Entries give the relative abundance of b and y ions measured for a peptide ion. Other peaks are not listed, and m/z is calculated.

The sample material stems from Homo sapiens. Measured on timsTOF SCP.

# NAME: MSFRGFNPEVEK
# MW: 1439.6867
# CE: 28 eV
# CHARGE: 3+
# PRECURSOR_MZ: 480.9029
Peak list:
1) 219.08;397 b2
2) 276.16;659 y2
3) 301.16;708 y5++
4) 375.22;999 y3
5) 504.27;411 y4
6) 522.25;333 b4
7) 579.27;213 b5
8) 601.32;737 y5
9) 611.81;858 y10++
10) 655.33;864 y11++
11) 726.34;135 b6
12) 840.38;468 b7

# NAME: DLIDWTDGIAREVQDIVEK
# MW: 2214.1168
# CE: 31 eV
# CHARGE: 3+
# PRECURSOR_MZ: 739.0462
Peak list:
1) 342.20;377 b3
2) 375.22;443 y3
3) 457.23;707 b4
4) 603.33;405 y5
5) 643.31;212 b5
6) 678.88;424 y12++
7) 736.39;763 y13++
8) 744.36;316 b6
9) 786.92;999 y14++
10) 806.90;443 b14++
11) 830.46;42 y7
12) 879.95;415 y15++
13) 937.47;570 y16++
14) 994.01;467 y17++
15) 1029.49;217 b9

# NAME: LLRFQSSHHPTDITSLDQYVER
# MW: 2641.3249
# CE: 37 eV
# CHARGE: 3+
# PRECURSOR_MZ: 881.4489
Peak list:
1) 553.80;999 b9++
2) 566.29;572 y4
3) 652.85;653 b11++
4) 694.35;243 y5
5) 710.36;670 b12++
6) 766.90;387 b13++
7) 768.88;595 y13++
8) 832.47;167 b7
9) 837.41;624 y14++
10) 860.94;959 b15++
11) 969.53;473 b8